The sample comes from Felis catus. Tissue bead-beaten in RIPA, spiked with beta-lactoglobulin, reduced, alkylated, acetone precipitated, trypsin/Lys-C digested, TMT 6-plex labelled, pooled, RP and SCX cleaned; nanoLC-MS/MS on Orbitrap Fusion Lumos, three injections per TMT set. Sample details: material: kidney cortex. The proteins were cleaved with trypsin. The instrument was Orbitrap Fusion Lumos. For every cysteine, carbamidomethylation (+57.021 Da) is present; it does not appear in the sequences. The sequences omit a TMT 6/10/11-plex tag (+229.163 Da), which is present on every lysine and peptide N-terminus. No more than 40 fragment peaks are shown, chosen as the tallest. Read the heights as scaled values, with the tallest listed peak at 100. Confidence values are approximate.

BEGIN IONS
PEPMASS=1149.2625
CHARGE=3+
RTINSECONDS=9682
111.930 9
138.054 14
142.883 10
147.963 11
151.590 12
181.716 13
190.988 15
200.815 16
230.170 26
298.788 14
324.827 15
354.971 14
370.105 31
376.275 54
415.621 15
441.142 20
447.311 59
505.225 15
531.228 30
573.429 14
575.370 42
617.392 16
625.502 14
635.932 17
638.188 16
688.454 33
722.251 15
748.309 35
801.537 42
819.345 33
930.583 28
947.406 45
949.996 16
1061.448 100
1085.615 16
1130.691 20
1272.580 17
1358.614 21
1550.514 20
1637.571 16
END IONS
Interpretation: CDQDAQNPLSAGLQGASLMETVELLQAK, highly likely, 90%
Modified residues: only the fixed ones
Formula: C140[13C]8H247N37[15N]2O50S2
Calculated mass: 3444.7635 Da
Backbone bonds with an ion: 13 of 27
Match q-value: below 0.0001
From protein: Dynactin subunit 2 (DCTN2, A0ABI7YXV2)
Species: Felis catus
Measured neutral mass: 3444.766 Da
Residues the ladder does not order: C1-D2, Q3-D4, P8-S10, A11-E20, T21-V22
Peaks accounted for:
230.170	cleaved tag
376.275	y1
447.311	y2
505.225	b2
575.370	y3
688.454	y4
748.309	b4
801.537	y5
819.345	b5
930.583	y6
947.406	b6
1061.448	b7
1130.691	y8
1358.614	b10